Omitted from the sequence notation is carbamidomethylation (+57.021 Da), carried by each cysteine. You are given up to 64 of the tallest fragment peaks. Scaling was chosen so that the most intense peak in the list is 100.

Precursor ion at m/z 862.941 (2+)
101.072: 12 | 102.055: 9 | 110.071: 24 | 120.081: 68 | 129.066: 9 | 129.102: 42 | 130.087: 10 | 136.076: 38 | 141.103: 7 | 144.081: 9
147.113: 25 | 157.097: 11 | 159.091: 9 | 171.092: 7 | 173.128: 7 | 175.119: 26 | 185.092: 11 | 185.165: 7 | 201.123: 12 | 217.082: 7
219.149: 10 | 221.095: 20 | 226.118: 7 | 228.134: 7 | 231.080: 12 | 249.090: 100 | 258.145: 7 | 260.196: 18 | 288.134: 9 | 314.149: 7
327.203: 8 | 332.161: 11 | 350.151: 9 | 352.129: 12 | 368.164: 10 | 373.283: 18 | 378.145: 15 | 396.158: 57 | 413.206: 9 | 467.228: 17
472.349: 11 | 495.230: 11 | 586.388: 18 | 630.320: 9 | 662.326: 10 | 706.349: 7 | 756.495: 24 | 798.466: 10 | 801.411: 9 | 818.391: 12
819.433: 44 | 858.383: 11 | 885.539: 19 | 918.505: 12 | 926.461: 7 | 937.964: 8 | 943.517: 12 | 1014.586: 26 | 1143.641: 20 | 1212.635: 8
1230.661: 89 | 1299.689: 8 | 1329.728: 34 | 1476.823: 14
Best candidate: M(ox)TFVSEEEGINVLLK
Match probability: 99%
Theoretical neutral mass: 1723.8702 Da
Intensity explained: 63%
Bonds covered: 12 of 14
Source protein: 24-hydroxycholesterol 7-alpha-hydroxylase (Cyp39a1, Q9JKJ9)
Stretches of unproven order: M1-T2, G9-I10
Matched peaks: [(102.055, "imm E"), (120.081, "imm F"), (129.102, "y1-H2O"), (130.087, "y1-NH3"), (147.113, "y1"), (185.092, "b2-CH4SO"), (217.082, "internal SE"), (221.095, "a2"), (228.134, "internal IN"), (231.080, "b2-H2O"), (249.090, "b2"), (260.196, "y2"), (327.203, "internal INV"), (332.161, "b3-CH4SO"), (368.164, "a3"), (373.283, "y3"), (378.145, "b3-H2O"), (396.158, "b3"), (472.349, "y4"), (495.230, "b4"), (586.388, "y5"), (756.495, "y7"), (885.539, "y8"), (1014.586, "y9"), (1143.641, "y10"), (1212.635, "y11-H2O"), (1230.661, "y11"), (1329.728, "y12"), (1476.823, "y13")]

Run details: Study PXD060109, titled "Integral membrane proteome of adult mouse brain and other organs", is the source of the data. Species of origin: Mus musculus. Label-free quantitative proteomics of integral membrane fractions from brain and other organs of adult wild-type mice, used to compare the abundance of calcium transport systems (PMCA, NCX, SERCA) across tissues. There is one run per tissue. Digestion enzyme: trypsin.